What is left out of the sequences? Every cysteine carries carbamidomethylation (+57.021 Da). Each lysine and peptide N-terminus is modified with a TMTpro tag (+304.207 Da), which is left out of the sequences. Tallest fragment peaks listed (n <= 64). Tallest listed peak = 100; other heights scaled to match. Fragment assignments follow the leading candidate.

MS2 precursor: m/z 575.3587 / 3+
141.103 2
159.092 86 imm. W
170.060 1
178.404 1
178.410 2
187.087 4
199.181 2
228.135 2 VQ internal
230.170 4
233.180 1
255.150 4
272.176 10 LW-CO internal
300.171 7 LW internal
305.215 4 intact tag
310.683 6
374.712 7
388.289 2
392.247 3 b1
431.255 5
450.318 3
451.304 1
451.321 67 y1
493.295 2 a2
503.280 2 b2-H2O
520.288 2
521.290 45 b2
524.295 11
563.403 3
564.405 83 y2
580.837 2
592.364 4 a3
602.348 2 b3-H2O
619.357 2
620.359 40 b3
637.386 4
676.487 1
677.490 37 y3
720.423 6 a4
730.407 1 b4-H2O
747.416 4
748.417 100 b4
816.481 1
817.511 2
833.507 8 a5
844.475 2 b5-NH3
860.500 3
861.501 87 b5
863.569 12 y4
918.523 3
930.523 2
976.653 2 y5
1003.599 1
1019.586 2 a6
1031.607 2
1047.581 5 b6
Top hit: SEVQLWLLK
Match confidence: confident, 99%
Modifications: only the fixed ones
Elemental formula: C69[13C]14H136N14[15N]4O20
Calculated monoisotopic mass: 1723.0529 Da
Precursor mass error: +0.8 ppm
Share of listed intensity explained: 88%
Backbone bonds with an ion: 8 of 8
Neutral mass: 1723.054 Da
Stretches of unproven order: none

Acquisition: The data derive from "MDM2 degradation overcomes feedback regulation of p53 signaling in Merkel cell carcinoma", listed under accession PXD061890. The sample was prepared from Homo sapiens. Cleaved with trypsin. The fragmentation method was HCD, and the measurements were made on Orbitrap Fusion Lumos.